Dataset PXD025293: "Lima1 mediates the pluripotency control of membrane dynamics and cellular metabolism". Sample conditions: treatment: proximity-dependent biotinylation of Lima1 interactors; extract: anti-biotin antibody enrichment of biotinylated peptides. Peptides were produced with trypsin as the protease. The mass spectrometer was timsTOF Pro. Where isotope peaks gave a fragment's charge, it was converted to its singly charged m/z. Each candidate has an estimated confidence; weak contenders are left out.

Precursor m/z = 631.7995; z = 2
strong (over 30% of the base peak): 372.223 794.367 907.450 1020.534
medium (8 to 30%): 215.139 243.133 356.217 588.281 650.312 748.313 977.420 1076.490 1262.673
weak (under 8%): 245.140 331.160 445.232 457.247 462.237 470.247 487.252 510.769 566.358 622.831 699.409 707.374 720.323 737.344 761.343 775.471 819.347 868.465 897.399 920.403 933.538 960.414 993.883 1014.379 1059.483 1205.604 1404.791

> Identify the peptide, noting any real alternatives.
SVVGTAC[+57.0215]MYFK (near certain, 99%)

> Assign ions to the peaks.
977.420 y8
1076.490 y9
748.313 y5
588.281 y4
819.347 y6
1059.483 y9-17
457.247 y3
920.403 y7
960.414 y8-17

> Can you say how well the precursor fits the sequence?
m/z (calc) = 631.7990; error = +0.7 ppm.

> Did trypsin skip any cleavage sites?
No.

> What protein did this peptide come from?
Cyclin-H (Ccnh, Q61458), residues 78 to 88.